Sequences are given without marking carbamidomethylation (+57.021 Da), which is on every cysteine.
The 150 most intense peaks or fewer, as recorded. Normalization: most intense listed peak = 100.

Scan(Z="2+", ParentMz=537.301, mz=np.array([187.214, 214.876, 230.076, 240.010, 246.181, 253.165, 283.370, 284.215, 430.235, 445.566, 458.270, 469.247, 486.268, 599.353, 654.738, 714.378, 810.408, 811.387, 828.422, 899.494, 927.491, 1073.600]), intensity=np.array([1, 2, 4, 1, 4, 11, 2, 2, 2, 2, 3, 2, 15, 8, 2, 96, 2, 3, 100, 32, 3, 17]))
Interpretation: LRSEIDNVK
Confidence: 85%
Mods: none | Precursor neutral mass: 1072.587 Da
Fragment annotation:
828.422  b7
714.378  b6
899.494  a8
1073.600  precursor
486.268  b4
253.165  b2-NH3
599.353  b5
246.181  y2
230.076  int DN
927.491  b8
458.270  a4
810.408  b7-H2O

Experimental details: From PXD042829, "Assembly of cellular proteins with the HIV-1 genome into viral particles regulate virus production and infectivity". Taxonomy: Homo sapiens. Recorded for this sample: strain: SupT1; material: virion RNA interactome capture eluate (oligo(dT) capture of purified viral particles). Digestion protease: trypsin. MS instrument: Q Exactive. Fragments with a clear isotope pattern were recalculated as singly charged ions.